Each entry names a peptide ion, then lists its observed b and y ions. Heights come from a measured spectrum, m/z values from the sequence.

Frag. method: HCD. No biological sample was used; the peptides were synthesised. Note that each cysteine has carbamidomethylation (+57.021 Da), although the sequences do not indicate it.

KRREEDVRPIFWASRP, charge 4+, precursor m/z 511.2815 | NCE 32
116.071  55 [y1+]
221.156  8 [b3++]
272.172  3 [y2+]
285.677  12 [b4++]
308.664  5 [y5++]
350.198  23 [b5++]
357.200  25 [b8+++]
359.204  27 [y3+]
407.712  100 [b6++]
427.246  7 [b10+++]
430.241  58 [y4+]
457.246  3 [b7++]
476.269  17 [b11+++]
487.266  77 [y8++]
535.297  10 [b8++]
538.295  13 [b12+++]
561.974  23 [b13+++]
590.985  15 [b14+++]
614.851  82 [y10++]
616.320  40 [y5+]
672.365  13 [y11++]
736.886  8 [y12++]
763.389  20 [y6+]
801.407  7 [y13++]
973.525  7 [y8+]

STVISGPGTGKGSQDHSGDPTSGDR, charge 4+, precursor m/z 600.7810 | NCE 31
175.119  10 [y1+]
189.087  24 [b2+]
288.155  14 [b3+]
316.654  1 [y6++]
401.239  3 [b4+]
434.199  3 [y4+]
488.271  1 [b5+]
514.723  12 [y10++]
515.229  5 [y15+++]
535.247  1 [y5+]
572.237  3 [y11++]
619.277  34 [y19+++]
632.300  70 [y6+]
638.284  50 [y20+++]
656.308  1 [b21+++]
667.295  100 [y21+++]
679.782  2 [y13++]
704.990  53 [y22+++]
708.293  8 [y14++]
738.012  18 [y23+++]
747.327  3 [y7+]
772.340  4 [y15++]
800.851  11 [y16++]
804.348  13 [y8+]
851.375  4 [y17++]
879.885  5 [y18++]
891.380  20 [y9+]
928.412  9 [y19++]
956.923  6 [y20++]
1000.439  15 [y21++]
1028.439  4 [y10+]
1143.466  2 [y11+]

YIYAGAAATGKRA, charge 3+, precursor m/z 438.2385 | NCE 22
277.155  15 [b2+]
401.730  13 [y9++]
431.272  1 [y4+]
437.249  17 [y10++]
440.218  2 [b3+]
518.780  100 [y11++]
532.320  2 [y5+]
575.322  7 [y12++]
603.357  2 [y6+]
674.394  2 [y7+]
802.453  2 [y9+]

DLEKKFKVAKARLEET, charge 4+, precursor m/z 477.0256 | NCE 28
120.066  29 [y1+]
229.118  7 [b2+]
431.250  2 [y11+++]
445.261  5 [b7++]
472.289  5 [b12+++]
508.790  2 [y9++]
516.647  7 [y13+++]
530.313  2 [b9++]
552.998  24 [b14+++]
559.661  21 [y14+++]
572.838  2 [y10++]
596.012  100 [b15+++]
597.356  2 [y15+++]

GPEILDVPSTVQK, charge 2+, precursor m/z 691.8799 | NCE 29
147.113  4 [y1+]
155.081  24 [b2+]
275.171  10 [y2+]
284.124  95 [b3+]
374.240  6 [y3+]
397.208  39 [b4+]
475.287  5 [y4+]
510.292  14 [b5+]
562.320  4 [y5+]
625.319  8 [b6+]
659.372  100 [y6+]
663.369  4 [y12++]
724.388  13 [b7+]
758.441  31 [y7+]
873.468  72 [y8+]
986.552  78 [y9+]
1099.636  20 [y10+]
1228.678  7 [y11+]

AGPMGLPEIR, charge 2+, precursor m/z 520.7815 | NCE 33
129.066  2 [b2+]
175.119  6 [y1+]
226.119  28 [b3+]
288.203  22 [y2+]
357.159  2 [b4+]
414.181  7 [b5+]
417.246  1 [y3+]
456.752  55 [y8++]
485.263  5 [y9++]
514.298  86 [y4+]
527.265  5 [b6+]
627.382  16 [y5+]
684.404  100 [y6+]
815.444  37 [y7+]
912.497  4 [y8+]
969.519  1 [y9+]

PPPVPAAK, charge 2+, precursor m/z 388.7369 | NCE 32
147.113  14 [y1+]
195.113  9 [b2+]
218.150  12 [y2+]
289.187  3 [y3+]
291.684  11 [y6++]
340.211  77 [y7++]
386.240  100 [y4+]
391.234  15 [b4+]
485.308  6 [y5+]
559.324  5 [b6+]
582.361  56 [y6+]
630.361  2 [b7+]
679.414  46 [y7+]

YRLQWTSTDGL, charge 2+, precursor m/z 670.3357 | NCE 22
132.102  25 [y1+]
189.123  42 [y2+]
304.150  44 [y3+]
320.172  16 [b2+]
405.198  31 [y4+]
424.724  4 [b6++]
433.256  10 [b3+]
492.230  50 [y5+]
518.764  3 [b8++]
561.314  74 [b4+]
576.278  22 [b9++]
593.278  42 [y6+]
604.788  50 [b10++]
747.394  80 [b5+]
779.357  35 [y7+]
848.441  100 [b6+]
935.473  60 [b7+]
1020.500  8 [y9+]
1036.521  59 [b8+]
1151.548  51 [b9+]
1208.569  35 [b10+]

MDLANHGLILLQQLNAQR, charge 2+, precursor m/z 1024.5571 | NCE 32
175.119  24 [y1+]
247.075  17 [b2+]
303.178  10 [y2+]
360.159  24 [b3+]
374.215  10 [y3+]
431.196  10 [b4+]
488.258  19 [y4+]
545.239  10 [b5+]
601.342  17 [y5+]
682.298  31 [b6+]
729.400  24 [y6+]
739.319  36 [b7+]
752.441  33 [y13++]
809.463  12 [y14++]
844.981  7 [y15++]
852.403  36 [b8+]
857.459  50 [y7+]
901.523  29 [y16++]
937.501  7 [b17++]
959.037  2 [y17++]
965.487  36 [b9+]
970.543  57 [y8+]
1078.571  17 [b10+]
1083.627  88 [y9+]
1191.655  12 [b11+]
1196.711  60 [y10+]
1309.795  24 [y11+]
1319.714  5 [b12+]
1366.817  100 [y12+]
1447.773  5 [b13+]
1503.875  19 [y13+]
1560.857  2 [b14+]
1617.918  7 [y14+]

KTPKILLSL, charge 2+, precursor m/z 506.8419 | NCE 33
132.102  23 [y1+]
219.134  68 [y2+]
230.150  28 [b2+]
327.203  5 [b3+]
332.218  7 [y3+]
341.237  4 [b6++]
392.271  5 [y7++]
397.779  2 [b7++]
441.295  7 [b8++]
445.302  2 [y4+]
455.298  4 [b4+]
558.386  2 [y5+]
568.382  9 [b5+]
681.466  16 [b6+]
686.481  4 [y6+]
783.534  100 [y7+]
794.550  25 [b7+]
881.582  11 [b8+]
884.582  16 [y8+]

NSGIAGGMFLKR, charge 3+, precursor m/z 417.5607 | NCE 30
175.119  27 [y1+]
202.082  23 [b2+]
259.104  8 [b3+]
282.187  12 [y4++]
303.214  14 [y2+]
347.707  7 [y5++]
376.218  17 [y6++]
404.729  63 [y7++]
416.298  26 [y3+]
440.247  100 [y8++]
496.789  10 [y9++]
525.300  10 [y10++]
563.366  41 [y4+]
568.816  5 [y11++]
694.407  7 [y5+]
751.428  20 [y6+]
808.450  45 [y7+]
879.487  52 [y8+]